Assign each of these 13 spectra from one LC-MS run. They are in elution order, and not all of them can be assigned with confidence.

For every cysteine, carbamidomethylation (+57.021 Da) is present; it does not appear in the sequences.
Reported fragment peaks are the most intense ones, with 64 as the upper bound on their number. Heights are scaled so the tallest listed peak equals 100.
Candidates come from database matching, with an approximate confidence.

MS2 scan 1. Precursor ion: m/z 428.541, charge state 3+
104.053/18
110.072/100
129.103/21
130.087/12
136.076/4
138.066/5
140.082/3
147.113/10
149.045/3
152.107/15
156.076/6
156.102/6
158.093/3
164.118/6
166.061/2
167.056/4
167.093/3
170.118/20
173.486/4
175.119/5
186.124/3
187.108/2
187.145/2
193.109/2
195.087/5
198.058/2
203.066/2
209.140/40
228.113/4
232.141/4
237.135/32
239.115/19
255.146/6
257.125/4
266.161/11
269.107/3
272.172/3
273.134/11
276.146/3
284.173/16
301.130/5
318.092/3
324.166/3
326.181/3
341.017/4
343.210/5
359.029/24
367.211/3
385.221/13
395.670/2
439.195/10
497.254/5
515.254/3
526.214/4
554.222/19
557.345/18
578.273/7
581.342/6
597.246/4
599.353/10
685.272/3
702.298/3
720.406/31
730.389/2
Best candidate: HVSDDMK[hydroxyisobutyryl]THK
Chance of being right: 90%
Calculated monoisotopic mass: 1282.5976 Da; Bonds covered: 8 of 9; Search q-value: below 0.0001; Order not fixed by the main ion series: H1-V2
Assignments:
  147.113 y1
  284.173 y2
  385.221 y3
  599.353 y4
  730.389 y5
  237.135 b2
  324.166 b3
  439.195 b4
  554.222 b5
  129.103 y1-H2O
  130.087 y1-NH3
  266.161 y2-H2O
  367.211 y3-H2O
  581.342 y4-H2O
  209.140 a2
  187.108 int VS
  203.066 int SD
  239.115 int TH
  318.092 int SDD
  104.053 immonium M
  110.072 immonium H

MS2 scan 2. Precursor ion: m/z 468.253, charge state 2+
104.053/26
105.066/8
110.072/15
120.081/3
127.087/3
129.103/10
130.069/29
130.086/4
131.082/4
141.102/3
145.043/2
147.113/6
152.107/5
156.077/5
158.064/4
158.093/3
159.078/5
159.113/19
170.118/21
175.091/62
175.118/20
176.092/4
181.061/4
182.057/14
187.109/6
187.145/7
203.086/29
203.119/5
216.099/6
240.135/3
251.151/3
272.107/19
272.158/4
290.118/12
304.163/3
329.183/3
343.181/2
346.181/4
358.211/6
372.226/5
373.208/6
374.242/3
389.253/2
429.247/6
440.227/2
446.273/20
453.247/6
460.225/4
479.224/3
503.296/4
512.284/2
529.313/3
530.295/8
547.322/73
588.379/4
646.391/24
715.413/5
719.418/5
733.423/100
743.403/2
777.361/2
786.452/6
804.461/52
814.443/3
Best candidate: MASVTGK[hydroxyisobutyryl]R
Chance of being right: 90%
Calculated monoisotopic mass: 934.4906 Da; Bonds covered: 7 of 7; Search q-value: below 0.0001; Order not fixed by the main ion series: none
Assignments:
  175.118 y1
  389.253 y2
  446.273 y3
  547.322 y4
  646.391 y5
  733.423 y6
  804.461 y7
  203.086 b2
  290.118 b3
  158.093 y1-NH3
  372.226 y2-NH3
  429.247 y3-NH3
  529.313 y4-H2O
  530.295 y4-NH3
  715.413 y6-H2O
  358.211 y6-H2O²⁺
  786.452 y7-H2O
  272.107 b3-H2O
  175.091 a2
  131.082 int AS-CO
  159.078 int AS
  159.113 int SV-CO
  187.109 int SV
  373.208 int TGK[hydroxyisobutyryl]
  104.053 immonium M
  176.092 a2 M+1

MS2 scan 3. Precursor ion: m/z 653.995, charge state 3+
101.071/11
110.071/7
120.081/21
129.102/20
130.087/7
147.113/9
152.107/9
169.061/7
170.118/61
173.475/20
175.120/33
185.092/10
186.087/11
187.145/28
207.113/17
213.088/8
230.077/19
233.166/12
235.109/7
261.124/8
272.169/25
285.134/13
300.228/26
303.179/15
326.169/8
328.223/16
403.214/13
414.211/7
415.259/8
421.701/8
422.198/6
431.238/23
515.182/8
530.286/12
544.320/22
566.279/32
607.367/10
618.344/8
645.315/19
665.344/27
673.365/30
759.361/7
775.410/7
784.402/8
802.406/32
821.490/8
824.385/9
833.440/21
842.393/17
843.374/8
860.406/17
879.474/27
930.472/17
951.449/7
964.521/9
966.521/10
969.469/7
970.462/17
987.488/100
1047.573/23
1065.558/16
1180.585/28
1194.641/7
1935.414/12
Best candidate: K[hydroxyisobutyryl]LSDDNTIGQEEIQQR
Chance of being right: 85%
Runners-up: something else (15%)
Calculated monoisotopic mass: 1958.9545 Da; Bonds covered: 14 of 15; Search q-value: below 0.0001; Order not fixed by the main ion series: K1-L2
Assignments:
  175.120 y1
  303.179 y2
  431.238 y3
  544.320 y4
  673.365 y5
  802.406 y6
  930.472 y7
  987.488 y8
  328.223 b2
  415.259 b3
  530.286 b4
  645.315 b5
  759.361 b6
  860.406 b7
  414.211 y3-NH3
  784.402 y6-H2O
  969.469 y8-H2O
  970.462 y8-NH3
  842.393 b7-H2O
  843.374 b7-NH3
  421.701 b7-H2O²⁺
  422.198 b7-NH3²⁺
  187.145 a1
  300.228 a2
  186.087 int GQ
  230.077 int DN
  101.071 immonium Q

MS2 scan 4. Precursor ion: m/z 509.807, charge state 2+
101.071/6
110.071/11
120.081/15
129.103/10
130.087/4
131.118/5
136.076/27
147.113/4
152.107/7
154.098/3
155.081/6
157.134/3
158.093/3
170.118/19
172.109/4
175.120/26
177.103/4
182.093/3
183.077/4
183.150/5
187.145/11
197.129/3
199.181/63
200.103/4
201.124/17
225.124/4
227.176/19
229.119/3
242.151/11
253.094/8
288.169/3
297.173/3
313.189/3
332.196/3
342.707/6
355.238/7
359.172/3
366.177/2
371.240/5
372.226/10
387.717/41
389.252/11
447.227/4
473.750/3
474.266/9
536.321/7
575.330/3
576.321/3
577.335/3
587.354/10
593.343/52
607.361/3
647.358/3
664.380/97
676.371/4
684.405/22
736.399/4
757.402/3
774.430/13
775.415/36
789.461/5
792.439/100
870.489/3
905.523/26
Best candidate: ILQAGFK[hydroxyisobutyryl]R
Chance of being right: 90%
Calculated monoisotopic mass: 1017.5971 Da; Bonds covered: 7 of 7; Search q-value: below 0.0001; Order not fixed by the main ion series: none
Assignments:
  175.120 y1
  389.252 y2
  536.321 y3
  593.343 y4
  297.173 y4²⁺
  664.380 y5
  792.439 y6
  905.523 y7
  227.176 b2
  355.238 b3
  158.093 y1-NH3
  371.240 y2-H2O
  372.226 y2-NH3
  575.330 y4-H2O
  576.321 y4-NH3
  647.358 y5-NH3
  775.415 y6-NH3
  199.181 a2
  172.109 int QA-CO
  200.103 int QA
  242.151 int LQ
  313.189 int LQA
  101.071 immonium Q
  120.081 immonium F

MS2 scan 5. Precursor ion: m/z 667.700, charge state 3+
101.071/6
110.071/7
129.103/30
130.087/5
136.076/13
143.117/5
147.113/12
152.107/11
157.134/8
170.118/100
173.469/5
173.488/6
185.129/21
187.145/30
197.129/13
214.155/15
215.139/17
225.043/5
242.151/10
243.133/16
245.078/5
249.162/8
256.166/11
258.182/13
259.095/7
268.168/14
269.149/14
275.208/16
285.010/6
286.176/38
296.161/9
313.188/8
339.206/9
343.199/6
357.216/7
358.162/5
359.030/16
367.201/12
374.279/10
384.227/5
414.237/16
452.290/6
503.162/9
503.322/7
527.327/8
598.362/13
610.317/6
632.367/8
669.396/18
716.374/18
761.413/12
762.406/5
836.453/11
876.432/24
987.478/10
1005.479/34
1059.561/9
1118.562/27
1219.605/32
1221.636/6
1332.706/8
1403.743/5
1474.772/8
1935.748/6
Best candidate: AK[hydroxyisobutyryl]QLAALTLEDEEEVKK
Chance of being right: 90%
Calculated monoisotopic mass: 2000.0678 Da; Bonds covered: 15 of 16; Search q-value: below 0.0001; Order not fixed by the main ion series: A1-K2
Assignments:
  147.113 y1
  275.208 y2
  374.279 y3
  503.322 y4
  632.367 y5
  761.413 y6
  876.432 y7
  1005.479 y8
  1118.562 y9
  1219.605 y10
  610.317 y10²⁺
  1332.706 y11
  1403.743 y12
  1474.772 y13
  286.176 b2
  414.237 b3
  527.327 b4
  598.362 b5
  669.396 b6
  129.103 y1-H2O
  130.087 y1-NH3
  987.478 y8-H2O
  268.168 b2-H2O
  269.149 b2-NH3
  258.182 a2
  157.134 int LA-CO
  185.129 int LA
  187.145 int LT-CO
  197.129 int LT-H2O
  214.155 int QL-CO
  215.139 int LT
  242.151 int QL
  243.133 int LE
  245.078 int ED
  256.166 int LAA
  259.095 int EE
  313.188 int QLA
  339.206 int EVK-H2O
  343.199 int K[hydroxyisobutyryl]Q
  357.216 int EVK
  358.162 int LED
  384.227 int QLAA
  503.162 int EDEE
  101.071 immonium Q

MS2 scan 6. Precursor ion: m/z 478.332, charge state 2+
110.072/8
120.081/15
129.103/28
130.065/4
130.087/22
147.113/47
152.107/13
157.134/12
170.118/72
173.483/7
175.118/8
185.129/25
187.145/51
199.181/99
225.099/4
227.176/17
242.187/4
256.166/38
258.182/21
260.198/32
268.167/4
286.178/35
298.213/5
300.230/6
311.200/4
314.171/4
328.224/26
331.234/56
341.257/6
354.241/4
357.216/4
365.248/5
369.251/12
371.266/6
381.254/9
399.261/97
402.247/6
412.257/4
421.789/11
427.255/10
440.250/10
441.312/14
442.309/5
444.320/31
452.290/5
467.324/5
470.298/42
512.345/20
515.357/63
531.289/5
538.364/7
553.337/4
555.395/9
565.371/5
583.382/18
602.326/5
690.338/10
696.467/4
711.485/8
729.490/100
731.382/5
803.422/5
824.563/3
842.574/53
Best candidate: ILK[hydroxyisobutyryl]AIALK
Chance of being right: 90%
Calculated monoisotopic mass: 954.6478 Da; Bonds covered: 7 of 7; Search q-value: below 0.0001; Order not fixed by the main ion series: none
Assignments:
  147.113 y1
  260.198 y2
  331.234 y3
  444.320 y4
  515.357 y5
  258.182 y5²⁺
  729.490 y6
  365.248 y6²⁺
  842.574 y7
  421.789 y7²⁺
  227.176 b2
  441.312 b3
  512.345 b4
  696.467 b6
  129.103 y1-H2O
  130.087 y1-NH3
  242.187 y2-H2O
  199.181 a2
  157.134 int AI-CO
  185.129 int AI
  256.166 int AIA
  286.178 int K[hydroxyisobutyryl]A
  298.213 int IAL
  300.230 int LK[hydroxyisobutyryl]-CO
  328.224 int LK[hydroxyisobutyryl]
  369.251 int AIAL
  399.261 int LK[hydroxyisobutyryl]A
  470.298 int K[hydroxyisobutyryl]AIA

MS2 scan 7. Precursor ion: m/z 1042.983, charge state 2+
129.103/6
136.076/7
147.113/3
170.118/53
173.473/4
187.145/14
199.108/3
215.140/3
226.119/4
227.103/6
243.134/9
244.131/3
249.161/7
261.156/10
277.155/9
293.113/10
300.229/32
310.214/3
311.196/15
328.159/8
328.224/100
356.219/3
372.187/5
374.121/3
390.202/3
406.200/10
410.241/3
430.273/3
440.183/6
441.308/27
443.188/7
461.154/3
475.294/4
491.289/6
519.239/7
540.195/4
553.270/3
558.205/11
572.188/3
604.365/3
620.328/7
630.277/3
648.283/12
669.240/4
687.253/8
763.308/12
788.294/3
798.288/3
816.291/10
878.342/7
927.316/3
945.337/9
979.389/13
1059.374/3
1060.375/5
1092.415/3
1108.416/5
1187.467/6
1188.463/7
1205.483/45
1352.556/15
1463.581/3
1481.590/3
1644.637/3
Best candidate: IK[hydroxyisobutyryl]IYEFPETDDEEENK
Chance of being right: 90%
Calculated monoisotopic mass: 2083.9474 Da; Bonds covered: 14 of 15; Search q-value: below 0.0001; Order not fixed by the main ion series: I1-K2
Assignments:
  147.113 y1
  261.156 y2
  390.202 y3
  519.239 y4
  648.283 y5
  763.308 y6
  878.342 y7
  979.389 y8
  1108.416 y9
  1205.483 y10
  1352.556 y11
  1481.590 y12
  1644.637 y13
  328.224 b2
  441.308 b3
  604.365 b4
  129.103 y1-H2O
  244.131 y2-NH3
  372.187 y3-H2O
  630.277 y5-H2O
  1187.467 y10-H2O
  1188.463 y10-NH3
  1463.581 y12-H2O
  310.214 b2-H2O
  311.196 b2-NH3
  300.229 a2
  199.108 int PE-CO
  227.103 int PE
  249.161 int IY-CO
  277.155 int IY
  293.113 int YE
  374.121 int DEE
  406.200 int IYE
  440.183 int YEF
  461.154 int ETDD
  491.289 int K[hydroxyisobutyryl]IY
  553.270 int IYEF
  558.205 int PETDD
  620.328 int K[hydroxyisobutyryl]IYE
  687.253 int PETDDE
  136.076 immonium Y

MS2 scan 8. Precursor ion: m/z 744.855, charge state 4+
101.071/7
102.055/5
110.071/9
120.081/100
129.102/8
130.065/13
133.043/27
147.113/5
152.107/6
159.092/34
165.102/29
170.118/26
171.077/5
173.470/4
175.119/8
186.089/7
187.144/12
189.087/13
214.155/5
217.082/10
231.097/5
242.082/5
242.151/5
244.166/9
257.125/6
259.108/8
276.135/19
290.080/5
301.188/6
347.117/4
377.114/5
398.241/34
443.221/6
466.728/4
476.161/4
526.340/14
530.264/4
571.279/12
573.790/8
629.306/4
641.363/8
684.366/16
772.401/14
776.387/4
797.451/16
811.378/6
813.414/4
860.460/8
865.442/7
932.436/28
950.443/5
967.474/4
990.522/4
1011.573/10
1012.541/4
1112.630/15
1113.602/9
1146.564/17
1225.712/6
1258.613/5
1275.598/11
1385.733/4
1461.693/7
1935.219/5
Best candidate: FQQLVHQMTELCWEK[hydroxyisobutyryl]CMDKPGPK
Chance of being right: 90%
Calculated monoisotopic mass: 2975.3802 Da; Bonds covered: 13 of 22; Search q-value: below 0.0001; Order not fixed by the main ion series: F1-Q2, Q3-L11
Assignments:
  147.113 y1
  244.166 y2
  301.188 y3
  398.241 y4
  526.340 y5
  641.363 y6
  772.401 y7
  932.436 y8
  466.728 y8²⁺
  1146.564 y9
  573.790 y9²⁺
  1275.598 y10
  1461.693 y11
  811.378 y12²⁺
  276.135 b2
  129.102 y1-H2O
  629.306 y10-H2O²⁺
  259.108 b2-NH3
  214.155 int QL-CO
  231.097 int TE
  242.151 int QL
  257.125 int QQ
  347.117 int CW
  476.161 int CWE
  530.264 int WEK[hydroxyisobutyryl]
  101.071 immonium Q
  102.055 immonium E
  110.071 immonium H
  120.081 immonium F
  133.043 immonium C(cam)
  159.092 immonium W

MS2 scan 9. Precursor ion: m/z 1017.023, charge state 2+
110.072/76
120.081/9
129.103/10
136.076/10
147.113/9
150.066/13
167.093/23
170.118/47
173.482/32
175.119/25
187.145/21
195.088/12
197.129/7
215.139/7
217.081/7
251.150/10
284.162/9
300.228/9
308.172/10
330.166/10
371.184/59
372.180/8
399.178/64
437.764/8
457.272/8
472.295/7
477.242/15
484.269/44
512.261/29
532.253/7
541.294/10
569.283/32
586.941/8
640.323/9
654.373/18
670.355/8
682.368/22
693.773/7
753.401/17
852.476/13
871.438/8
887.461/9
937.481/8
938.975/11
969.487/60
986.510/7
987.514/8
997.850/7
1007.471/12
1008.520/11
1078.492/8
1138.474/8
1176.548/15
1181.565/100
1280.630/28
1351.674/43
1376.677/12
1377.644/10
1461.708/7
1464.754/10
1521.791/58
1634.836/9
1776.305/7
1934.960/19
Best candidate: GFGHIGIAVPDVYSACK[hydroxyisobutyryl]R
Chance of being right: 40%
Runners-up: something else (60%)
Assignments:
  175.119 y1
  969.487 y7
  1181.565 y9
  1280.630 y10
  1351.674 y11
  1464.754 y12
  1521.791 y13
  1634.836 y14
  399.178 b4
  512.261 b5
  569.283 b6
  682.368 b7
  753.401 b8
  852.476 b9
  532.253 y3-NH3
  371.184 a4
  484.269 a5
  654.373 a7
  1008.520 precursor-NH3²⁺
  167.093 int GH-CO
  195.088 int GH
  197.129 int VP
  251.150 int HI
  308.172 int GHI
  110.072 immonium H
  120.081 immonium F
  136.076 immonium Y

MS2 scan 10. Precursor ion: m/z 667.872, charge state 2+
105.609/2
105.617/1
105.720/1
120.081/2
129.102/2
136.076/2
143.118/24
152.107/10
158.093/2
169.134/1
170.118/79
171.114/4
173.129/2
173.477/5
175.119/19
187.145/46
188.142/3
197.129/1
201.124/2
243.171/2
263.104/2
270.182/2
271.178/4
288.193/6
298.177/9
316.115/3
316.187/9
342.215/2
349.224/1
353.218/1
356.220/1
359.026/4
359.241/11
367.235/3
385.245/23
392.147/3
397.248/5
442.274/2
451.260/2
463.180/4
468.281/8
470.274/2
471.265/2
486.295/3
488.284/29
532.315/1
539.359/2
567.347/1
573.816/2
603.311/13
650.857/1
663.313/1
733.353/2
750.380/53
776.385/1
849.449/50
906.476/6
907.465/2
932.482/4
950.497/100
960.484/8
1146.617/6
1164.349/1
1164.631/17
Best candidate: GLK[hydroxyisobutyryl]TVFDEAIR
Chance of being right: 90%
Calculated monoisotopic mass: 1333.7242 Da; Bonds covered: 8 of 10; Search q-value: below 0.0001; Order not fixed by the main ion series: G1-L2, A9-I10
Assignments:
  175.119 y1
  359.241 y3
  488.284 y4
  603.311 y5
  750.380 y6
  849.449 y7
  950.497 y8
  1164.631 y9
  171.114 b2
  385.245 b3
  486.295 b4
  158.093 y1-NH3
  271.178 y2-NH3
  342.215 y3-NH3
  470.274 y4-H2O
  733.353 y6-NH3
  932.482 y8-H2O
  1146.617 y9-H2O
  573.816 y9-H2O²⁺
  367.235 b3-H2O
  468.281 b4-H2O
  567.347 b5-H2O
  143.118 a2
  173.129 int TV-CO
  201.124 int TV
  263.104 int FD
  288.193 int K[hydroxyisobutyryl]T-CO
  298.177 int K[hydroxyisobutyryl]T-H2O
  316.115 int DEA
  316.187 int K[hydroxyisobutyryl]T
  392.147 int FDE
  120.081 immonium F

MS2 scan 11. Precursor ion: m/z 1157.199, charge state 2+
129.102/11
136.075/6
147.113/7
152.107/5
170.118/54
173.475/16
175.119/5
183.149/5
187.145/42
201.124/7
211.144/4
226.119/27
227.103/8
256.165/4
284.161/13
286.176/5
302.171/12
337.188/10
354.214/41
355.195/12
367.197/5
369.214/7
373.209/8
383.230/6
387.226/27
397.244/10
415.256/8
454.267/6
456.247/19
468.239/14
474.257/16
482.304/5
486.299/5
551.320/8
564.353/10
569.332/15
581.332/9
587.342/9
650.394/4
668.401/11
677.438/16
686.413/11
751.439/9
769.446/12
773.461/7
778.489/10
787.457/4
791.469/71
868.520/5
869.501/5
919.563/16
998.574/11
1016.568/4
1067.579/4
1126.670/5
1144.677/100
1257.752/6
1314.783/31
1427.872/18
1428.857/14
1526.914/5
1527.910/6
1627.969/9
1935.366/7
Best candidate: TAK[hydroxyisobutyryl]SLVTVLGIPQKPIITGYK
Chance of being right: 90%
Calculated monoisotopic mass: 2312.3719 Da; Bonds covered: 14 of 20; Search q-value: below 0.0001; Order not fixed by the main ion series: T1-K3, P12-Q13, P15-I16, I17-T18, G19-Y20
Assignments:
  147.113 y1
  367.197 y3
  581.332 y5
  791.469 y7
  919.563 y8
  1144.677 y10
  1257.752 y11
  1314.783 y12
  1427.872 y13
  1526.914 y14
  1627.969 y15
  387.226 b3
  474.257 b4
  587.342 b5
  686.413 b6
  787.457 b7
  129.102 y1-H2O
  773.461 y7-H2O
  1126.670 y10-H2O
  369.214 b3-H2O
  456.247 b4-H2O
  569.332 b5-H2O
  668.401 b6-H2O
  769.446 b7-H2O
  868.520 b8-H2O
  869.501 b8-NH3
  183.149 int IP-CO
  201.124 int SL
  211.144 int IP
  226.119 int PQ
  284.161 int K[hydroxyisobutyryl]S-H2O
  286.176 int AK[hydroxyisobutyryl]
  302.171 int K[hydroxyisobutyryl]S
  354.214 int PQK
  373.209 int AK[hydroxyisobutyryl]S
  397.244 int K[hydroxyisobutyryl]SL-H2O
  415.256 int K[hydroxyisobutyryl]SL
  564.353 int PQKPI
  677.438 int PQKPII
  136.075 immonium Y
  1527.910 y14 M+1

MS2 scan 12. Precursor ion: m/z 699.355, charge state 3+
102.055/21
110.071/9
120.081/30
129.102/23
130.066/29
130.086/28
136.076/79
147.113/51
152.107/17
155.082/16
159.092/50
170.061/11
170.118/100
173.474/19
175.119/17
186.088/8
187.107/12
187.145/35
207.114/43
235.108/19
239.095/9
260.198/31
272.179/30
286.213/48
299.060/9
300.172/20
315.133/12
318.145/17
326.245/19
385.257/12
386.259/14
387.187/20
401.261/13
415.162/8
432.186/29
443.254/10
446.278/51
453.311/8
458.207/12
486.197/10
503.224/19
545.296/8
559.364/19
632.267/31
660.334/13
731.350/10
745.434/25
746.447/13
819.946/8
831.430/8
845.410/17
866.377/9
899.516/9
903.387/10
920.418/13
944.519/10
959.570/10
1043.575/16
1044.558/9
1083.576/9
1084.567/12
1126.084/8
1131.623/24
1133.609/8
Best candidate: YAPGYNAEVGDK[hydroxyisobutyryl]WIWLK
Chance of being right: 90%
Calculated monoisotopic mass: 2095.0415 Da; Bonds covered: 8 of 16; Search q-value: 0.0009; Order not fixed by the main ion series: Y1-A2, P3-E8, G10-D11, K12-W13
Assignments:
  147.113 y1
  260.198 y2
  446.278 y3
  559.364 y4
  959.570 y6
  1131.623 y8
  235.108 b2
  866.377 b8
  129.102 y1-H2O
  130.086 y1-NH3
  207.114 a2
  315.133 int NAE
  318.145 int PGY
  387.187 int GDK[hydroxyisobutyryl]
  432.186 int PGYN
  503.224 int PGYNA
  632.267 int PGYNAE
  102.055 immonium E
  136.076 immonium Y
  159.092 immonium W

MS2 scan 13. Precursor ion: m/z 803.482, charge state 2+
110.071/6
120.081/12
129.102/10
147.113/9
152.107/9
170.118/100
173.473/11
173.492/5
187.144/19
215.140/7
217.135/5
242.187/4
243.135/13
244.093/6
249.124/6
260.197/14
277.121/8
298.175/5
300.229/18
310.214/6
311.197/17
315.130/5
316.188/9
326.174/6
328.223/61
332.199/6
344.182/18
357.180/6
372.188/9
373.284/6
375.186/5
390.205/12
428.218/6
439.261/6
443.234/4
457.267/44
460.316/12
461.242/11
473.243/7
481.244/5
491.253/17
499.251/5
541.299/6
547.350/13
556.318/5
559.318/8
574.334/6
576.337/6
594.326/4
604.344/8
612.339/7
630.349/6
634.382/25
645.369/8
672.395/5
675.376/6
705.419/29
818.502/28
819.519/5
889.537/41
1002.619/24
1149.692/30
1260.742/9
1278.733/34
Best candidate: LK[hydroxyisobutyryl]EFLALASSSLLK
Chance of being right: 90%
Calculated monoisotopic mass: 1604.9389 Da; Bonds covered: 12 of 13; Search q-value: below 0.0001; Order not fixed by the main ion series: L1-K2
Assignments:
  147.113 y1
  260.197 y2
  373.284 y3
  460.316 y4
  547.350 y5
  634.382 y6
  705.419 y7
  818.502 y8
  889.537 y9
  1002.619 y10
  1149.692 y11
  1278.733 y12
  328.223 b2
  457.267 b3
  604.344 b4
  129.102 y1-H2O
  242.187 y2-H2O
  1260.742 y12-H2O
  310.214 b2-H2O
  311.197 b2-NH3
  439.261 b3-H2O
  300.229 a2
  576.337 a4
  249.124 int EF-CO
  277.121 int EF
  316.188 int K[hydroxyisobutyryl]E-CO
  326.174 int K[hydroxyisobutyryl]E-H2O
  332.199 int FLA
  344.182 int K[hydroxyisobutyryl]E
  375.186 int SSSL
  390.205 int EFL
  461.242 int EFLA
  473.243 int K[hydroxyisobutyryl]EF-H2O
  491.253 int K[hydroxyisobutyryl]EF
  120.081 immonium F

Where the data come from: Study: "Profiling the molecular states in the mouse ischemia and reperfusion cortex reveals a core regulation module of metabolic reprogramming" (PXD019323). The sample is from Mus musculus. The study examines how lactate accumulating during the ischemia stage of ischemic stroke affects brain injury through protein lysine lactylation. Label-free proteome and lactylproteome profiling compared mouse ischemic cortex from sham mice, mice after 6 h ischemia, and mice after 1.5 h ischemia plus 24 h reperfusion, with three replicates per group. Protease: trypsin. The instrument was Q Exactive Plus, and the fragmentation method was HCD.